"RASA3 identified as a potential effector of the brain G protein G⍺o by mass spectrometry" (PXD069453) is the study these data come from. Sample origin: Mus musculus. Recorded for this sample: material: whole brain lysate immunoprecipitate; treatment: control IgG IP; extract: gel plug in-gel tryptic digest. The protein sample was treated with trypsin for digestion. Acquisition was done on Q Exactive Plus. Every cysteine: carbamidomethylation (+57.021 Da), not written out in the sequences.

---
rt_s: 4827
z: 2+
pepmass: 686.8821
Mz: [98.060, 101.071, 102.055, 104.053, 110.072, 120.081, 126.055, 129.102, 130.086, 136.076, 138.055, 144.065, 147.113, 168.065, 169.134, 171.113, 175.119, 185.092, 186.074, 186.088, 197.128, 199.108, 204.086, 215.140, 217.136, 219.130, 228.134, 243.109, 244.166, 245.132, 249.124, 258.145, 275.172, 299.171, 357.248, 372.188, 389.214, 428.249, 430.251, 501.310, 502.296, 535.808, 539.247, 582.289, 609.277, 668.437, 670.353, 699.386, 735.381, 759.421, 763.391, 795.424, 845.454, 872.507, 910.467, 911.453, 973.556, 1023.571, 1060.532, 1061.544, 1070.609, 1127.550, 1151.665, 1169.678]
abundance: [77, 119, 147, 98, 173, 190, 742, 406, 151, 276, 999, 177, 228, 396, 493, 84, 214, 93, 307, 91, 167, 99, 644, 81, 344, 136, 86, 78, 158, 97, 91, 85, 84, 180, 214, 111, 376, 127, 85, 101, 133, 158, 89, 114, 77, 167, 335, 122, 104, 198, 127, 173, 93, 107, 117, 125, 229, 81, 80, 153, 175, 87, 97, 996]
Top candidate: VPTITEATPIK, carrying O-linked sugar of composition HexNAc1 (+203.079 Da) at an undetermined site
Confidence in the match: 0.90
Measured neutral mass: 1371.750 Da
Peak annotations:
| m/z | ion |
|---|---|
| 102.055 | imm E |
| 129.102 | y1-H2O |
| 130.086 | y1-NH3 |
| 138.055 | HexNAc fragment |
| 144.065 | HexNAc fragment |
| 147.113 | y1 |
| 168.065 | HexNAc-2H2O |
| 169.134 | a2 |
| 171.113 | internal PT-CO |
| 186.074 | HexNAc-H2O |
| 197.128 | b2 |
| 199.108 | internal PT |
| 204.086 | HexNAc |
| 215.140 | internal TI |
| 357.248 | y3 |
| 535.808 | y10++ |
| 759.421 | y7 |
| 795.424 | b8-H2O |
| 872.507 | y8 |
| 973.556 | y9 |
| 1023.571 | b10 |
| 1070.609 | y10 |
| 1169.678 | Y0 |